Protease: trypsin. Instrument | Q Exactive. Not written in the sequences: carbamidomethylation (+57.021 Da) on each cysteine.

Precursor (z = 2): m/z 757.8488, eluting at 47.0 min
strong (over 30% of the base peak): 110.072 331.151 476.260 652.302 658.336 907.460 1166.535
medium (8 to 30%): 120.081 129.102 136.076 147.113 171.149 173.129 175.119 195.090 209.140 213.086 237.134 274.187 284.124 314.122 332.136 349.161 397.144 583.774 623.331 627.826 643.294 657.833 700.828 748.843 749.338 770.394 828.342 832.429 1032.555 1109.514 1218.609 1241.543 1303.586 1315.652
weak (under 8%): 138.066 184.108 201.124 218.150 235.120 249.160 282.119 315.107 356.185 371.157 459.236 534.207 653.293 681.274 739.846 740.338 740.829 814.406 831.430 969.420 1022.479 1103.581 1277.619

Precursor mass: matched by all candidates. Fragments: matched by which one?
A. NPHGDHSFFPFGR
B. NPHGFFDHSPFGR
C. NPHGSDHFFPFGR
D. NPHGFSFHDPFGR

C
b and y ions matched to peaks: 11 for A, 9 for B, 13 for C and 9 for D.

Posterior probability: 99%
Annotation:
y(11)²⁺ 652.302
y(10) 1166.535
imm H 110.072
y(7) 907.460
b(3)-H2O 331.151
y(4) 476.260
y(1) 175.119
HGSD internal 397.144
precursor-NH3²⁺ 749.338
y(10)²⁺ 583.774
y(11)-H2O²⁺ 643.294
y(9) 1109.514
y(6) 770.394
y(5) 623.331
y(12)²⁺ 700.828
imm F 120.081
precursor-H2O²⁺ 748.843
b(3) 349.161
b(3)-NH3 332.136
y(11) 1303.586
y(8) 1022.479
a(2) 184.108
PH internal 235.120
y(4)-NH3 459.236
HGS internal 282.119